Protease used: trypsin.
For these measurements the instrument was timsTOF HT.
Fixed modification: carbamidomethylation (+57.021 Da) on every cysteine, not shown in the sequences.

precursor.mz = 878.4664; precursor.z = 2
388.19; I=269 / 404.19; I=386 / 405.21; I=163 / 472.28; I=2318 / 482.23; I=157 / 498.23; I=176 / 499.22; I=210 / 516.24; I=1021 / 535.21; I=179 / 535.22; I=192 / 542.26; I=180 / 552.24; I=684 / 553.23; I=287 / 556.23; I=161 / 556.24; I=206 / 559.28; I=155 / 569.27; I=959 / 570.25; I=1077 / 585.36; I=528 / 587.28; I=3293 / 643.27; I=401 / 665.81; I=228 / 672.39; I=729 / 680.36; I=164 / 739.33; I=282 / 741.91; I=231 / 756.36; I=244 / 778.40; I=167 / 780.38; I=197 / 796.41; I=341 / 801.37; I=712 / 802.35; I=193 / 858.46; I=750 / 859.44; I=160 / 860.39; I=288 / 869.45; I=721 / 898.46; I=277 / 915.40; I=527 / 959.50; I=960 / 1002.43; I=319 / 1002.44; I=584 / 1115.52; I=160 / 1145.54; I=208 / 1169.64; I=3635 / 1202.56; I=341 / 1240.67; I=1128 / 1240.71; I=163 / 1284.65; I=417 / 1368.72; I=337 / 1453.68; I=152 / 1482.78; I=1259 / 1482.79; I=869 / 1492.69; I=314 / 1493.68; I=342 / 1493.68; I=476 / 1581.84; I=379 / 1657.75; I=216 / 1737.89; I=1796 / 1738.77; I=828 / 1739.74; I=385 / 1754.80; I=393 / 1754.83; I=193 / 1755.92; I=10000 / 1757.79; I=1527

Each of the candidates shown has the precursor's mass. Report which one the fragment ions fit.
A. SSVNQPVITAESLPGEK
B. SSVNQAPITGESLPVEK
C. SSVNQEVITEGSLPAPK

B - SSVNQAPITGESLPVEK. Ion matches (b and y): 7 for A, 16 for B and 7 for C.

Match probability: 99%
Peaks accounted for: 472.28 is y4; 585.36 is y5; 672.39 is y6; 858.46 is y8; 959.50 is y9; 1169.64 is y11; 1240.67 is y12; 1368.72 is y13; 1482.78 is y14; 741.91 is y14^2; 1581.84 is y15; 388.19 is b4; 516.24 is b5; 587.28 is b6; 898.46 is b9; 1284.65 is b13; 498.23 is b5-H2O; 499.22 is b5-NH3; 569.27 is b6-H2O; 570.25 is b6-NH3; 780.38 is b8-NH3; 559.28 is a6; 869.45 is precursor-H2O^2; 1755.92 is precursor